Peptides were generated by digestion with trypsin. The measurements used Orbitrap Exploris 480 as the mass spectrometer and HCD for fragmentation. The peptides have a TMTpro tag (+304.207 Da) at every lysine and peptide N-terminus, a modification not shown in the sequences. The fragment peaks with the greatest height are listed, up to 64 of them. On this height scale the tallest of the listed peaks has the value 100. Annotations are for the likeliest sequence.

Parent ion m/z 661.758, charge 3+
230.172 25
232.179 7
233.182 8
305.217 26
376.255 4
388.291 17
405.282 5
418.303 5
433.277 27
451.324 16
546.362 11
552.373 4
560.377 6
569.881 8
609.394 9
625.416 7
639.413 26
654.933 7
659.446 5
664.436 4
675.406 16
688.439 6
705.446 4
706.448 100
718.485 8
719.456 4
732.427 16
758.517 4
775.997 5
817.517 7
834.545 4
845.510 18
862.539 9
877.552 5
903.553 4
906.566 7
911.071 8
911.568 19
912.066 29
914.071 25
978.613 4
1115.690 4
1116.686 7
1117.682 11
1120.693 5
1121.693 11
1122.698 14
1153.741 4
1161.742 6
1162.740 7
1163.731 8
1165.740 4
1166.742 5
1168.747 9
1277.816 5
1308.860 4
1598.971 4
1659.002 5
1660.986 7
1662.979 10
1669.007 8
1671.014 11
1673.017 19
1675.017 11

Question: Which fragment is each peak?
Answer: {"y1+ +K": 451.324, "y2+ +T": 552.373, "y3+ +G": 609.394, "y4+ +P": 706.448, "y5++ +K": 569.881, "y7+ +GL": 1308.860, "y7++": 654.933, "y8++ +E": 719.456, "y9++ +L": 775.997, "b1+ +Q": 433.277, "b2+ +L": 546.362, "b3+ +E": 675.406, "b4+ +G": 732.427, "b5+ +L": 845.510, "b6+ +K": 1277.816, "b6++": 639.413, "y4-H2O+": 688.439, "a1+": 405.282, "a5+": 817.517, "tag ion": 305.217}

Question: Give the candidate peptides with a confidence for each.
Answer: QLEGLKPGTK (confident, 99%)

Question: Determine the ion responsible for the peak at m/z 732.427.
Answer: The ion observed at m/z 732.427 is b4+. It represents the first 4 residues (QLEG), charge 1+.

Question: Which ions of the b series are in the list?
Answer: b1, b2, b3, b4, b5 and b6.

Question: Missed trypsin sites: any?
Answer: No missed sites.